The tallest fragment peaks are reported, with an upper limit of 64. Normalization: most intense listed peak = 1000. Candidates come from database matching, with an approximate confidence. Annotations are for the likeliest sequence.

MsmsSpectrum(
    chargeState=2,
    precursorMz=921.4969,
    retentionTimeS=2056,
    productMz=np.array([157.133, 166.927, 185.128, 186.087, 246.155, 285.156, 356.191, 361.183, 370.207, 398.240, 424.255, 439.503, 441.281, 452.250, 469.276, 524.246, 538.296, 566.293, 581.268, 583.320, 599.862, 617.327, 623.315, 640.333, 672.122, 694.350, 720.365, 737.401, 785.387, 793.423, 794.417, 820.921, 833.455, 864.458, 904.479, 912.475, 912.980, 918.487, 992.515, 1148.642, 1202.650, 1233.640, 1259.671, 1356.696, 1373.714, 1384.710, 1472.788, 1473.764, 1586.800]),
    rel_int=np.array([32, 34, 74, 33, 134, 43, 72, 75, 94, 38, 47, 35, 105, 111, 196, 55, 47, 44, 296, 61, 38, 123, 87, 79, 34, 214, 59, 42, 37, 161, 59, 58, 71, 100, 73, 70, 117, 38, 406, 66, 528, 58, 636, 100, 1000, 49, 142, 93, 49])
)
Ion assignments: y2 = 246.155; y3 = 361.183; y4 = 524.246; y5 = 581.268; y6 = 694.350; y7 = 793.423; y8 = 864.458; y10 = 992.515; y12 = 1202.650; y13 = 1259.671; y14 = 1373.714; y15 = 1472.788; b2 = 185.128; b4 = 370.207; b5 = 469.276; b6 = 583.320; b8 = 737.401; b13 = 1148.642; y14-NH3 = 1356.696; y17-NH3²⁺ = 820.921; b5-NH3 = 452.250; b6-NH3 = 566.293; b7-NH3 = 623.315; b8-NH3 = 720.365; b9-NH3 = 833.455; b10-NH3 = 904.479; a2 = 157.133; a5 = 441.281; parent-NH3²⁺ = 912.980; internal-AN = 186.087; internal-ANV = 285.156; internal-IANV = 398.240
Plausible peptides:
1. AIANVNGPIAGAVIGYDAR (prob. 99%)
Molecular formula: C81H132N24O25; Precursor mass error: -0.2 ppm; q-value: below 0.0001; Precursor neutral mass: 1840.979 Da; Stretches of unproven order: A1-I2, A3-N4, A10-G11, A18-R19

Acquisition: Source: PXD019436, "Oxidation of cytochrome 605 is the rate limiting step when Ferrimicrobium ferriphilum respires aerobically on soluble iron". Sample source (organism): Ferrimicrobium acidiphilum DSM 19497. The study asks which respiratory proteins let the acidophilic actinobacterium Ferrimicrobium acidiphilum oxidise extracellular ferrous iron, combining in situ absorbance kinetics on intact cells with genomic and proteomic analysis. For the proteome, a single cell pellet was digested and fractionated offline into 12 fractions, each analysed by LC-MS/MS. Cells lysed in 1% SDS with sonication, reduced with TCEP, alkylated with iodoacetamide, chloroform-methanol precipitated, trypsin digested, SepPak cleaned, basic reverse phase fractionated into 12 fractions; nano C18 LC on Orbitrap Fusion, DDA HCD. The sample: strain: DSM 19497; material: cells. Enzyme used for proteolysis: trypsin. Mass spectrometer Orbitrap Fusion, fragmentation HCD.